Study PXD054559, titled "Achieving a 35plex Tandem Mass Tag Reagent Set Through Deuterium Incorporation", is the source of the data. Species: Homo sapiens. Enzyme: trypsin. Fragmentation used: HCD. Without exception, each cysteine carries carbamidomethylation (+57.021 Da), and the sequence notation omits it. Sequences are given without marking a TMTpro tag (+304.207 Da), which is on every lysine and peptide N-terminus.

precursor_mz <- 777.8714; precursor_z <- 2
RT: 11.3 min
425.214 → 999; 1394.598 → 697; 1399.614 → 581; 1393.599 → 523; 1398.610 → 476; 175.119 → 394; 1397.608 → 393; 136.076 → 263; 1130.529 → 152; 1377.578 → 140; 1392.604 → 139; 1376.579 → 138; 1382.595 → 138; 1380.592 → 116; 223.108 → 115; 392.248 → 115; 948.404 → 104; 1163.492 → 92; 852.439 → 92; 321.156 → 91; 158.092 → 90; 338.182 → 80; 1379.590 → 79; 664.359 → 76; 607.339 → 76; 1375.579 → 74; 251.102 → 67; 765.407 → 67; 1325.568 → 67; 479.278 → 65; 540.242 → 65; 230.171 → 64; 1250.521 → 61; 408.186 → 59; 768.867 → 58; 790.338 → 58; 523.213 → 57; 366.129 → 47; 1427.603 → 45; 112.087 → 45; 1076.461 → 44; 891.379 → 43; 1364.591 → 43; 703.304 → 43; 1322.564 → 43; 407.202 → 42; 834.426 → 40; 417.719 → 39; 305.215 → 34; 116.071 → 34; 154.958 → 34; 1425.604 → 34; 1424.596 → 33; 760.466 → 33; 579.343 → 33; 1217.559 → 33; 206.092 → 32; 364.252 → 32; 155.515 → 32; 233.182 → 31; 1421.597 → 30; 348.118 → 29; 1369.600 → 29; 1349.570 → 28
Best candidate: SSQGTSYDSYR (99%)
Modified residues: only the fixed ones
Formula: C59[13C]7H100N16[15N]2O25
Monoisotopic mass: 1553.7283 Da
Precursor mass error: -0.0 ppm
Backbone bonds with an ion: 10 of 10
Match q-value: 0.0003
Source protein: Gem-associated protein 4 (GEMIN4, P57678)
Residues: 337-347
Observed mass: 1553.728 Da
Stretches of unproven order: none
Ion assignments:
175.119	y1+
338.182	y2+
425.214	y3+
540.242	y4+
703.304	y5+
790.338	y6+
891.379	y7+
948.404	y8+
1076.461	y9+
1163.492	y10+
392.248	b1+
479.278	b2+
607.339	b3+
664.359	b4+
765.407	b5+
852.439	b6+
1130.529	b8+
1217.559	b9+
158.092	y1-NH3+
321.156	y2-NH3+
407.202	y3-H2O+
408.186	y3-NH3+
523.213	y4-NH3+
834.426	b6-H2O+
364.252	a1+
579.343	a3+
768.867	precursor-H2O++
223.108	internal SY-CO
251.102	internal SY
348.118	internal SYD-H2O
366.129	internal SYD
112.087	immonium R-NH3
136.076	immonium Y
305.215	whole tag